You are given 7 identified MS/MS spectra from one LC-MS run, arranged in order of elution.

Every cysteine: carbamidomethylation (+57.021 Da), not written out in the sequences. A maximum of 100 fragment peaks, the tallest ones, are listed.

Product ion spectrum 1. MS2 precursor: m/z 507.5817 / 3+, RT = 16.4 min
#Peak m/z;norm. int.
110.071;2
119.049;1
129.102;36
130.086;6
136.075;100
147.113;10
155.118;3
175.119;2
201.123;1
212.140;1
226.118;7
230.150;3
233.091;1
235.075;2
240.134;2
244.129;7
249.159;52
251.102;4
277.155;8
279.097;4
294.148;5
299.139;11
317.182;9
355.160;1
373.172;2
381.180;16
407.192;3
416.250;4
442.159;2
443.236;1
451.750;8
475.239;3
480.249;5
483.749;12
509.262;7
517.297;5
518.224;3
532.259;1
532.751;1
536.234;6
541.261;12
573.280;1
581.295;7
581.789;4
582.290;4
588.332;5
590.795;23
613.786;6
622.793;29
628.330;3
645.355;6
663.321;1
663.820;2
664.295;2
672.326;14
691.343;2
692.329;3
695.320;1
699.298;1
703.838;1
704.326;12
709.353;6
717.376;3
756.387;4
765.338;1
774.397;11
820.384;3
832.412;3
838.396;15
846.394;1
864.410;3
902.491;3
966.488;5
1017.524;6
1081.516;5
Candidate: LYYDKEQTVSM[+15.9949]K (high, 99%)
Assigned peaks: {"y1-H2O": 129.102, "y1-NH3": 130.086, "Imm-Y": 136.075, "y1": 147.113, "internal-TV": 201.123, "y2-CH4SO": 230.150, "internal-SM[+15.9949]": 235.075, "internal-DK": 244.129, "a2": 249.159, "internal-YD-CO": 251.102, "b2": 277.155, "internal-YD": 279.097, "y2": 294.148, "y3-CH4SO": 317.182, "internal-DKE-H2O": 355.160, "internal-DKE": 373.172, "y3": 381.180, "internal-YDK": 407.192, "y4-CH4SO": 416.250, "internal-YYD": 442.159, "y8-CH4SO^2": 451.750, "y8-NH3^2": 475.239, "y4": 480.249, "y8^2": 483.749, "y9-CH4SO^2": 509.262, "y5-CH4SO": 517.297, "y9-H2O^2": 532.259, "y9-NH3^2": 532.751, "internal-YDKE": 536.234, "y9^2": 541.261, "y5": 581.295, "y10-CH4SO^2": 590.795, "y10-H2O^2": 613.786, "y10^2": 622.793, "y6-CH4SO": 645.355, "y11-CH4SO^2": 672.326, "y6-H2O": 691.343, "y6-NH3": 692.329, "y11-H2O^2": 695.320, "y11^2": 704.326, "y6": 709.353, "y7-CH4SO": 774.397, "y7-H2O": 820.384, "y7": 838.396, "y8-CH4SO": 902.491, "y8": 966.488, "y9-CH4SO": 1017.524, "y9": 1081.516}

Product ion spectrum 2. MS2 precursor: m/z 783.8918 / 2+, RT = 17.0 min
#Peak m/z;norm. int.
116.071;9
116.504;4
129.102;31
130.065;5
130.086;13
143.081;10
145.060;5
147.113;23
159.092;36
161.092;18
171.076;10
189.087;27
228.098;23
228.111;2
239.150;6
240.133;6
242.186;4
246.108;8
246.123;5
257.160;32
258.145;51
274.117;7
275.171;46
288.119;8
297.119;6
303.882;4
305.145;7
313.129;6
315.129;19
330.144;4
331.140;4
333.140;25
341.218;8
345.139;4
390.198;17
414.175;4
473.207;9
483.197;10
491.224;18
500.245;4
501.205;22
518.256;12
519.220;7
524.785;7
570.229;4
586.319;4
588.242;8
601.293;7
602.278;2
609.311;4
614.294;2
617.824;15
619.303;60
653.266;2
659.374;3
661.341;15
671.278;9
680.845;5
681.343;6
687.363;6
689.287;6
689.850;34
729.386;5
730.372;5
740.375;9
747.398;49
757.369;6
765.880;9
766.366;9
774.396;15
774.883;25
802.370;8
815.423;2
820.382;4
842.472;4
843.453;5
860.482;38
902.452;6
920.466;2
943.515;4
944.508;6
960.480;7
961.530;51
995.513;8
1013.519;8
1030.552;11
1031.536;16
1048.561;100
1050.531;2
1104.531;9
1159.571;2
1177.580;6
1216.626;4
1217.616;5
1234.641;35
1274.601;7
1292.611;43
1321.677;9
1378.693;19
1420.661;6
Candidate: STGSWSTLKTQDQK (high, 99%)
Assigned peaks: {"y1-H2O": 129.102, "y1-NH3": 130.086, "internal-GS": 145.060, "y1": 147.113, "Imm-W": 159.092, "a2": 161.092, "b2-H2O": 171.076, "b2": 189.087, "b3-H2O": 228.098, "internal-LK": 242.186, "b3": 246.108, "internal-SW-CO": 246.123, "y2-H2O": 257.160, "y2-NH3": 258.145, "internal-SW": 274.117, "y2": 275.171, "a4": 305.145, "internal-GSW-H2O": 313.129, "b4-H2O": 315.129, "internal-GSW": 331.140, "b4": 333.140, "internal-TQD": 345.139, "y3": 390.198, "a5": 491.224, "y4-H2O": 500.245, "b5-H2O": 501.205, "y4": 518.256, "b5": 519.220, "y9^2": 524.785, "b6-H2O": 588.242, "y5-H2O": 601.293, "y5-NH3": 602.278, "y10-NH3^2": 609.311, "y10^2": 617.824, "y5": 619.303, "y11^2": 661.341, "y12-H2O^2": 680.845, "y12-NH3^2": 681.343, "b7-H2O": 689.287, "y12^2": 689.850, "y6-H2O": 729.386, "y6-NH3": 730.372, "y13^2": 740.375, "y6": 747.398, "prec-H2O^2": 774.883, "b8-H2O": 802.370, "b8": 820.382, "y7-H2O": 842.472, "y7-NH3": 843.453, "y7": 860.482, "y8-H2O": 943.515, "y8-NH3": 944.508, "y8": 961.530, "y9-H2O": 1030.552, "y9": 1048.561, "b11-H2O": 1159.571, "b11": 1177.580, "y10-H2O": 1216.626, "y10-NH3": 1217.616, "y10": 1234.641, "b12-H2O": 1274.601, "b12": 1292.611, "y11": 1321.677, "y12": 1378.693, "b13": 1420.661}

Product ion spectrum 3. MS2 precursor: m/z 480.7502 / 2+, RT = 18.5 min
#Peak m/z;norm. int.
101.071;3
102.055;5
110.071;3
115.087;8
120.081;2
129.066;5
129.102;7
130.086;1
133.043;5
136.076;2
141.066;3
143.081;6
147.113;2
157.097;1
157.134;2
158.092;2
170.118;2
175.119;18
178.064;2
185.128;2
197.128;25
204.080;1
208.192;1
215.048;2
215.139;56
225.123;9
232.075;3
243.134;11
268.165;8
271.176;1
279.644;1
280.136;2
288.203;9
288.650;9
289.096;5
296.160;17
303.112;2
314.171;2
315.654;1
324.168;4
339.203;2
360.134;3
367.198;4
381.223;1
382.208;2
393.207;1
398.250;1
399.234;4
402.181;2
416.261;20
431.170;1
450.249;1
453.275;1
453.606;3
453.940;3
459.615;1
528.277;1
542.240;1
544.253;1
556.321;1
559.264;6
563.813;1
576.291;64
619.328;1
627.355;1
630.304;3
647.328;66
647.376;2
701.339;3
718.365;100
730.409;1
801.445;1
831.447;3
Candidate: ELAACQLR (high, 99%)
Assigned peaks: {"Imm-Q": 101.071, "a1": 102.055, "internal-AA-CO": 115.087, "Imm-C(cam)": 133.043, "internal-AA": 143.081, "internal-LA-CO": 157.134, "y1-NH3": 158.092, "y1": 175.119, "internal-LA": 185.128, "internal-AC-CO": 204.080, "a2": 215.139, "b2-H2O": 225.123, "internal-AC": 232.075, "b2": 243.134, "y2-NH3": 271.176, "y4-NH3^2": 280.136, "y2": 288.203, "y4^2": 288.650, "internal-CQ": 289.096, "b3-H2O": 296.160, "internal-AAC": 303.112, "b3": 314.171, "y5-NH3^2": 315.654, "y5^2": 324.168, "internal-ACQ": 360.134, "b4-H2O": 367.198, "y3-H2O": 398.250, "y3-NH3": 399.234, "internal-CQL": 402.181, "y3": 416.261, "internal-AACQ": 431.170, "y4-NH3": 559.264, "y4": 576.291, "y5-NH3": 630.304, "y5": 647.328, "y6-NH3": 701.339, "y6": 718.365, "y7": 831.447}

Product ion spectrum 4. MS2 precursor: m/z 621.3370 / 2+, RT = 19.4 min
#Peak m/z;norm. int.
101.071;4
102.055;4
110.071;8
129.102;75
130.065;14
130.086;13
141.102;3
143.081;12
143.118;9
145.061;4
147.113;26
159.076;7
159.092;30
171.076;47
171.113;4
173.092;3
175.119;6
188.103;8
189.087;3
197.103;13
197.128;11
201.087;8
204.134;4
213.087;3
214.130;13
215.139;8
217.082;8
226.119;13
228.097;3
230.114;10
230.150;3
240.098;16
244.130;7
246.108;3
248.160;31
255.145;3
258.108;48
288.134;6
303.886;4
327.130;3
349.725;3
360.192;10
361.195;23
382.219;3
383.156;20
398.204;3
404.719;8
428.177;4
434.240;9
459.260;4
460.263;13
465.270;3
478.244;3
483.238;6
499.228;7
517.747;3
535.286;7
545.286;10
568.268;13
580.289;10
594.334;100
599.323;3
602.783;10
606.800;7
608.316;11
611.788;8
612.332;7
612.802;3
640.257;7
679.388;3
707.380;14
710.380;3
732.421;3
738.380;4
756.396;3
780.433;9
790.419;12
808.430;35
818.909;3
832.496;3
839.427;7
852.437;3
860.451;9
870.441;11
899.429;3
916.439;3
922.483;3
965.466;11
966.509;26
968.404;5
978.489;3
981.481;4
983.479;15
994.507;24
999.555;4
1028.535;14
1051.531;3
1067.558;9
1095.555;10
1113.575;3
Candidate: GRPAPEVTWTK (high, 99%)
Assigned peaks: {"Imm-E": 102.055, "y1-H2O": 129.102, "y1-NH3": 130.086, "y1": 147.113, "Imm-W": 159.092, "b2-NH3": 197.103, "b2": 214.130, "y2-H2O": 230.150, "y2": 248.160, "b4": 382.219, "b8^2": 404.719, "y3": 434.240, "y4": 535.286, "b6": 608.316, "prec-H2O^2": 612.332, "a7": 679.388, "b7": 707.380, "a8": 780.433, "b8-H2O": 790.419, "b8": 808.430, "y7": 860.451, "a9": 966.509, "b9": 994.507, "y9": 1028.535, "a10": 1067.558, "b10": 1095.555}

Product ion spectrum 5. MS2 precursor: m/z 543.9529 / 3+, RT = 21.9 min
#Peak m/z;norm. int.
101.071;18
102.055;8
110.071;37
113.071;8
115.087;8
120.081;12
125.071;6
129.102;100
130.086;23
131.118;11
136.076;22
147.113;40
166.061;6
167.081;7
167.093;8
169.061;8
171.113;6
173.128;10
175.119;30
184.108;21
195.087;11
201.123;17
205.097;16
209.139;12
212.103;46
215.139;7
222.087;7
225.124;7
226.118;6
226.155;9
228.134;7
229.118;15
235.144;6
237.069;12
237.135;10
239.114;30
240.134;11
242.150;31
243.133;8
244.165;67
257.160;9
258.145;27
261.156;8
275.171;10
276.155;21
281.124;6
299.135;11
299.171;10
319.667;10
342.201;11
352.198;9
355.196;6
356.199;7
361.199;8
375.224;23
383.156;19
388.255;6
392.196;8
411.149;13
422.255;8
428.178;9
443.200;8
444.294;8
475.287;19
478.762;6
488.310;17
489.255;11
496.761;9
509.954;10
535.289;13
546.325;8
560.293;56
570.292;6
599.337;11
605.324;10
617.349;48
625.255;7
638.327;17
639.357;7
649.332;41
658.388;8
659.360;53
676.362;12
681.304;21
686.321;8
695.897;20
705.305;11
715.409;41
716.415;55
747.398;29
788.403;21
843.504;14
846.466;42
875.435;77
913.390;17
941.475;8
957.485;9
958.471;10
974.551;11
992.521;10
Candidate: HVGKTDPGTVFVMNK (high, 99%)
Assigned peaks: {"Imm-H": 110.071, "Imm-F": 120.081, "y1-H2O": 129.102, "y1-NH3": 130.086, "y1": 147.113, "a2": 209.139, "b2": 237.135, "y2": 261.156, "b6^2": 319.667, "y3": 392.196, "b4": 422.255, "b10^2": 496.761, "b11^2": 570.292, "b6": 638.327, "b9-H2O": 875.435, "b10": 992.521}

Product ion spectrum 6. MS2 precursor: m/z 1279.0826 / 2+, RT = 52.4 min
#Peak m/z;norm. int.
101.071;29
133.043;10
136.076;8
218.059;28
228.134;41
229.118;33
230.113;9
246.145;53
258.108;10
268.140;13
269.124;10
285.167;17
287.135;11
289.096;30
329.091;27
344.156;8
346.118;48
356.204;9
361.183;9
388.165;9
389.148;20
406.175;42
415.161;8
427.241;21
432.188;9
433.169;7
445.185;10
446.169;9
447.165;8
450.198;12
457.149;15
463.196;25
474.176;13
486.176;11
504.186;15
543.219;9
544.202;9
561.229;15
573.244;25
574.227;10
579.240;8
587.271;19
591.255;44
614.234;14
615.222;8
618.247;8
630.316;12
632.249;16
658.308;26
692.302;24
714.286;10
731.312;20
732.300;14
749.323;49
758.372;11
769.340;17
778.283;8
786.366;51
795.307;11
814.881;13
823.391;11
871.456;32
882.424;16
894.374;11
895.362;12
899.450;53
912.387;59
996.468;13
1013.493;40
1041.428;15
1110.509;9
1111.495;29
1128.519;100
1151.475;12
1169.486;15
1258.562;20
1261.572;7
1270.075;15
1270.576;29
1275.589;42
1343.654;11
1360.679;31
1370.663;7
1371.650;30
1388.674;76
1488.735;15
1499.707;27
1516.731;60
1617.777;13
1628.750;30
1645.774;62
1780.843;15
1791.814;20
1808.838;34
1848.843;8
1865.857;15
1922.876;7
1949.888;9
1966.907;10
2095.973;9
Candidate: QRAACAQLNDFLQEYGTQGCQV (high, 99%)
Assigned peaks: {"a1": 101.071, "Imm-C(cam)": 133.043, "Imm-Y": 136.076, "internal-GC": 218.059, "y2-H2O": 228.134, "y2-NH3": 229.118, "internal-TQ": 230.113, "y2": 246.145, "internal-QE": 258.108, "b2-NH3": 268.140, "internal-GTQ-H2O": 269.124, "b2": 285.167, "internal-GTQ": 287.135, "internal-CQ": 289.096, "internal-GTQG": 344.156, "internal-QGC": 346.118, "b3": 356.204, "y3-H2O": 388.165, "y3-NH3": 389.148, "y3": 406.175, "b4": 427.241, "y4-H2O": 445.185, "y4-NH3": 446.169, "internal-TQGC": 447.165, "internal-YGTQ": 450.198, "y4": 463.196, "internal-QGCQ": 474.176, "y5-NH3": 574.227, "b5": 587.271, "y5": 591.255, "a6": 630.316, "b6": 658.308, "y6": 692.302, "y7-H2O": 731.312, "y7-NH3": 732.300, "y7": 749.323, "a7": 758.372, "b7-NH3": 769.340, "b7": 786.366, "b14-NH3^2": 814.881, "b14^2": 823.391, "a8": 871.456, "b8-NH3": 882.424, "y8-H2O": 894.374, "y8-NH3": 895.362, "b8": 899.450, "y8": 912.387, "b9-NH3": 996.468, "b9": 1013.493, "y9": 1041.428, "b10-H2O": 1110.509, "b10-NH3": 1111.495, "b10": 1128.519, "y10-H2O": 1151.475, "y10": 1169.486, "b11-NH3": 1258.562, "prec-H2O^2": 1270.075, "prec-NH3^2": 1270.576, "b11": 1275.589, "a12": 1360.679, "b12-H2O": 1370.663, "b12-NH3": 1371.650, "b12": 1388.674, "a13": 1488.735, "b13-NH3": 1499.707, "b13": 1516.731, "a14": 1617.777, "b14-NH3": 1628.750, "b14": 1645.774, "a15": 1780.843, "b15-NH3": 1791.814, "b15": 1808.838, "b16-NH3": 1848.843, "b16": 1865.857, "b17-NH3": 1949.888, "b17": 1966.907}

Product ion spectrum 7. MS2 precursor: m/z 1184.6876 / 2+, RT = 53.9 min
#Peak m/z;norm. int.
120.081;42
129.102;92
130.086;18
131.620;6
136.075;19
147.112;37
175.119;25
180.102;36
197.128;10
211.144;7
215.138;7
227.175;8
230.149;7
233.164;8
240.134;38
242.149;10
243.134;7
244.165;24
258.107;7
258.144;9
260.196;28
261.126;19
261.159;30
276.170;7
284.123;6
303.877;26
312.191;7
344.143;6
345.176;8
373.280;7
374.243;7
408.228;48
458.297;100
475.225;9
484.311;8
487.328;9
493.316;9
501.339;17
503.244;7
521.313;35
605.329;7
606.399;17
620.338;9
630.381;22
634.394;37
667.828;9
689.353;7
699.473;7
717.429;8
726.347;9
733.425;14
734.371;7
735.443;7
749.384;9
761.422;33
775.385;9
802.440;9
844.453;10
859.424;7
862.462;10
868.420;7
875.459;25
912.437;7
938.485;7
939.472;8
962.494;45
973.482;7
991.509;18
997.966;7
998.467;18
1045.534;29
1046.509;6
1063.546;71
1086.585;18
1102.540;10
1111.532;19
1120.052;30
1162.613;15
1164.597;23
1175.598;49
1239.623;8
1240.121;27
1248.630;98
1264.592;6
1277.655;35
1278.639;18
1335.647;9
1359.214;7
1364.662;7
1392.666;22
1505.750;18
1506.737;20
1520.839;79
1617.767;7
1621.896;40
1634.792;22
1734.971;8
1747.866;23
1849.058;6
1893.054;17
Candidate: LFFILLTPVNHSTADKIPLTK (fairly high, 90%)
Assigned peaks: {"Imm-F": 120.081, "y1-H2O": 129.102, "y1-NH3": 130.086, "y1": 147.112, "y2-H2O": 230.149, "a2": 233.164, "b2": 261.159, "internal-LTP": 312.191, "internal-FIL": 374.243, "b3": 408.228, "y4": 458.297, "internal-FILL": 487.328, "a4": 493.316, "b4": 521.313, "a5": 606.399, "b5": 634.394, "y6": 699.473, "y15-H2O^2": 802.440, "y14": 1520.839, "y15": 1621.896, "y16": 1734.971, "b17-H2O": 1893.054}

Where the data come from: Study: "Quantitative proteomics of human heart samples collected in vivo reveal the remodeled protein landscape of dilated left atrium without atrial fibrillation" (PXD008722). The sample comes from Homo sapiens. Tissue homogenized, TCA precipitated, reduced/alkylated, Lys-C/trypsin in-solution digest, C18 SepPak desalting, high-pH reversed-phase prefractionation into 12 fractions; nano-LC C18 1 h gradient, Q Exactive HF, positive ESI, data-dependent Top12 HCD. Experimental condition: material: right atrium biopsy; clinical group: mitral valve regurgitation; fraction: 8. The digestion used trypsin. Acquired with HCD fragmentation.